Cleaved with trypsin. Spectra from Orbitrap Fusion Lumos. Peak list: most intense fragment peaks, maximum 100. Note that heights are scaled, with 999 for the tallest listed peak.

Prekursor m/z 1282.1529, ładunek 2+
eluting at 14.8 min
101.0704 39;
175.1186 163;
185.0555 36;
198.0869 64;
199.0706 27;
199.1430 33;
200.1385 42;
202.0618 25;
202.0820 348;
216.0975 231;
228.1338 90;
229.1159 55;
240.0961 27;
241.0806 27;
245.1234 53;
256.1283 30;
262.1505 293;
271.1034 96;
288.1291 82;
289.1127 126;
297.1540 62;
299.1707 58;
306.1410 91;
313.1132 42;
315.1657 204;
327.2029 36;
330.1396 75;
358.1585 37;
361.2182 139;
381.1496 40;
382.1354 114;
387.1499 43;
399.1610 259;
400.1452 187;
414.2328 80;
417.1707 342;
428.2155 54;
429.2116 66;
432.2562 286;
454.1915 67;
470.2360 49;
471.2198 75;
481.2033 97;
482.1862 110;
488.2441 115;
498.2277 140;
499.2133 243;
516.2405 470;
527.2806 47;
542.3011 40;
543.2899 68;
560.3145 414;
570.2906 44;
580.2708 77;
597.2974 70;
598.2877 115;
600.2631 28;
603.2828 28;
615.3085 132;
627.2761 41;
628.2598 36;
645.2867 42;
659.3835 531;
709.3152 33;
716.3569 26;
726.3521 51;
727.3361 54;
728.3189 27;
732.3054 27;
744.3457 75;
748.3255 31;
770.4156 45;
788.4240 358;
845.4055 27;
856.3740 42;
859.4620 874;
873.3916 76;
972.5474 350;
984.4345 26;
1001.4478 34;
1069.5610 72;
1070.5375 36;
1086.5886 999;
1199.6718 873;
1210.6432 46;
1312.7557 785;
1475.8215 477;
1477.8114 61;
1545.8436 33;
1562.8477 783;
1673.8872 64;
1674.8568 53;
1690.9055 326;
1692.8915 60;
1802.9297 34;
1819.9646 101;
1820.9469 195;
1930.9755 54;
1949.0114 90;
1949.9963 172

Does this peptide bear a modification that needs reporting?
No modifications to list.

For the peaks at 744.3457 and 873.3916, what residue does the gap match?
Spacing 129.0459 -> glutamate (E), residue mass 129.0426.

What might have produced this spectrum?
SNSQVVEEQSYLLNIAEVQAVSR
Certainty: confident

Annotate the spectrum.
175.12: y1, 262.15: y2, 361.22: y3, 432.26: y4, 560.31: y5, 659.38: y6, 788.42: y7, 859.46: y8, 972.55: y9, 1086.59: y10, 1199.67: y11, 1312.76: y12, 1475.82: y13, 1562.85: y14, 1690.91: y15, 1819.96: y16, 202.08: b2, 289.11: b3, 417.17: b4, 516.24: b5, 615.31: b6, 744.35: b7, 873.39: b8, 1001.45: b9, 245.12: y2-17, 542.30: y5-18, 543.29: y5-17, 770.42: y7-18, 1069.56: y10-17, 1673.89: y15-17, 1802.93: y16-17, 1930.98: y17-18, 185.06: b2-17, 271.10: b3-18, 399.16: b4-18, 400.15: b4-17, 498.23: b5-18, 499.21: b5-17, 597.30: b6-18, 598.29: b6-17, 856.37: b8-17, 488.24: a5, 716.36: a7, 198.09: SQ-18 internal, 199.14: VV internal, 200.14: QV-28 internal, 216.10: SQ internal, 228.13: QV internal, 229.12: VE internal, 297.15: SQV-18 internal, 299.17: NIA internal, 315.17: SQV internal, 327.20: QVV internal, 330.14: NSQ internal, 358.16: VEE internal, 387.15: EEQ internal, 414.23: SQVV internal, 428.22: NIAE internal, 429.21: NSQV internal, 101.07: Q immonium

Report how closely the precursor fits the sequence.
Compared with the calculated m/z (1282.1536), the error amounts to -0.5 ppm.